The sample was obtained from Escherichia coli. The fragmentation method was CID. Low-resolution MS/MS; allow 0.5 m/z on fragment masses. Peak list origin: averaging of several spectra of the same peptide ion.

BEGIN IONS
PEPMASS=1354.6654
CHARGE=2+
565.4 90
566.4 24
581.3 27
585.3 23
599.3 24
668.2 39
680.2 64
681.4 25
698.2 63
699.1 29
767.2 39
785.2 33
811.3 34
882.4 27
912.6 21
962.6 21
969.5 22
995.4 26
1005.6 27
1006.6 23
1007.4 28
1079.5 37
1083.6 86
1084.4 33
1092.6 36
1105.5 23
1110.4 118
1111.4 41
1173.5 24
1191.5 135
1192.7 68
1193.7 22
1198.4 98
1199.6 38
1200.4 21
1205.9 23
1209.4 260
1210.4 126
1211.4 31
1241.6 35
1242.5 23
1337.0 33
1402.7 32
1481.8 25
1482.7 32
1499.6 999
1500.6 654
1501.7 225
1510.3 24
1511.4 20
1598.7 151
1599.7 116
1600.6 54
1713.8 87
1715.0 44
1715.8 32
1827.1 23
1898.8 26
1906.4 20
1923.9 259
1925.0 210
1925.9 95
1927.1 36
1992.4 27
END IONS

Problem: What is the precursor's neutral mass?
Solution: 2707.316 Da, from (m/z − 1.00728) × 2.

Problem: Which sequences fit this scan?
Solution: ILASDVVSPLDVPGFDNSAMDGYAVR
Confidence: 0.99

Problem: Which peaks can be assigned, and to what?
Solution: y5+ 565.4; y5+ 13C 566.4; b6-H2O+ 581.3; b6+ 599.3; b7+ 698.2; b7+ 13C 699.1; b8+ 785.2; y7+ 811.3; y18++ 962.6; y9+ 969.5; b10+ 995.4; y10+ 1083.6; y10+ 13C 1084.4; b11-H2O+ 1092.6; b11+ 1110.4; b11+ 13C 1111.4; b12-H2O+ 1191.5; b12-H2O+ 13C 1192.7; y11+ 1198.4; y11+ 13C 1199.6; b12+ 1209.4; b12+ 13C 1210.4; y24++ 1241.6; y13+ 1402.7; y14+ 1499.6; y14+ 13C 1500.6; y15+ 1598.7; y15+ 13C 1599.7; y16+ 1713.8; y16+ 13C 1715.0; y18+ 1923.9; y18+ 13C 1925.0

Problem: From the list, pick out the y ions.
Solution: y5, y7, y9, y10, y11, y13, y14, y15, y16, y18 and y24.

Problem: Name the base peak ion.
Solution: The peak at m/z 1499.6 is the ion y14+, which here means the last 14 residues (PGFDNSAMDGYAVR), charge 1+.

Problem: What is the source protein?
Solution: Molybdopterin molybdenumtransferase (moeA, P12281), residues 39 to 64.